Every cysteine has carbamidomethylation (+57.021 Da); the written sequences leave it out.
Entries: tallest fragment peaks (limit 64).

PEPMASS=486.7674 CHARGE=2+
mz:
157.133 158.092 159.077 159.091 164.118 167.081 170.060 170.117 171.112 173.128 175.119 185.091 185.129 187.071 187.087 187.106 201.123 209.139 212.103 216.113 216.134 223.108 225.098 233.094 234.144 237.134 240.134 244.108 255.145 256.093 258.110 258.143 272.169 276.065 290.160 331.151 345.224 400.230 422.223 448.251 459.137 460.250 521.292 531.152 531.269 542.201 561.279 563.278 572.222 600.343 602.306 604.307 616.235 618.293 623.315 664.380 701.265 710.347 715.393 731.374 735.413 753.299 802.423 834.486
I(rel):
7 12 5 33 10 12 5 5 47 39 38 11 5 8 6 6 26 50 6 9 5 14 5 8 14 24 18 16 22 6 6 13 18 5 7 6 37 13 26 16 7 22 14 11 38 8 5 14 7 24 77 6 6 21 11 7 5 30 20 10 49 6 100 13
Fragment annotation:
m/z 158.092: y1-NH3
m/z 171.112: b2
m/z 175.119: y1
m/z 240.134: b3-H2O
m/z 255.145: y2-NH3
m/z 258.143: b3
m/z 272.169: y2
m/z 400.230: y3
m/z 531.269: y4
m/z 602.306: y5
m/z 715.393: y6
m/z 802.423: y7
Ranking:
  AVSLAMQPR (prob. 99%)
Modified residues: none; Elemental formula: C41H73N13O12S; Theoretical neutral mass: 971.5222 Da; Precursor mass error: -2.0 ppm; Explained intensity: 37%; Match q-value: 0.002; Protein: Acetolactate synthase, catabolic, putative (SPO2885, Q5LPG3); Position in protein: 145-153; Species: Ruegeria pomeroyi; Precursor neutral mass: 971.520 Da; Residues whose order the peaks leave open: A1-V2

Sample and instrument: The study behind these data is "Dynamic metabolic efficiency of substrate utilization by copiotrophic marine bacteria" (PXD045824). The study's record names Alteromonas macleodii and Ruegeria pomeroyi DSS-3. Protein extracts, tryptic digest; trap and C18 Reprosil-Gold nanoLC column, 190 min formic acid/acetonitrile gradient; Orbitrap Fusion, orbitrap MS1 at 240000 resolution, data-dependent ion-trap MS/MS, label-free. The sample: strain: DSS-3; material: cells; medium: acetate. Protease: trypsin. Instrument: Orbitrap Fusion.